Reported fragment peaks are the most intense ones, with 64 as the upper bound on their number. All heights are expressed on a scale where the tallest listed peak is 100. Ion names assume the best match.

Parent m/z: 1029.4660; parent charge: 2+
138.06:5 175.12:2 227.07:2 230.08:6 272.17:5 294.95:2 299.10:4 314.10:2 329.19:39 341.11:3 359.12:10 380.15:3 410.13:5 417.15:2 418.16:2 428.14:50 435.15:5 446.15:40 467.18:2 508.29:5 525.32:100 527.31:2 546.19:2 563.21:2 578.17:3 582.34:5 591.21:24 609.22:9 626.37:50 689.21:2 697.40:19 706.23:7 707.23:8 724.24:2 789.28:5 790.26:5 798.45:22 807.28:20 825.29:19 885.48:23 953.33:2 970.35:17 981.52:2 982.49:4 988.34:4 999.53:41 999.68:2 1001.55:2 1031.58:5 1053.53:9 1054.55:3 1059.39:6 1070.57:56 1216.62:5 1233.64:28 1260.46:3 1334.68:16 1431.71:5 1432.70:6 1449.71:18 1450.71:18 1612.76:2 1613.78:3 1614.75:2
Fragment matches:
175.12: y1 +R
272.17: y2 +P
329.19: y3 +G
525.32: y5 +PV
626.37: y6 +T
697.40: y7 +A
798.45: y8 +T
885.48: y9 +S
999.53: y10 +N
1070.57: y11 +A
1233.64: y12 +Y
1334.68: y13 +T
1449.71: y14 +D
1612.76: y15 +Y
359.12: b3 +[+42.0106]-SDN
446.15: b4 +S
609.22: b5 +Y
724.24: b6 +D
825.29: b7 +T
1059.39: b9 +YA
1260.46: b11 +NS
508.29: y5-NH3
981.52: y10-H2O
982.49: y10-NH3
1053.53: y11-NH3
1431.71: y14-H2O
227.07: b2-H2O
341.11: b3-H2O
428.14: b4-H2O
591.21: b5-H2O
706.23: b6-H2O
707.23: b6-NH3
807.28: b7-H2O
970.35: b8-H2O
418.16: a4
230.08: int(DN)
380.15: int(YDT)
467.18: int(SYDT)
1450.71: y14 M+1
Interpretation: [+42.0106]-SDNSYDTYANSTATPVGPR
Conf.: 99%
Mods: acetylation on the N-terminus
Molecular formula: C86H128N24O35
Error: +9.7 ppm
Matched intensity: 89%
Species: Homo sapiens

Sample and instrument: Sample organism: Homo sapiens. Fragmentation by HCD.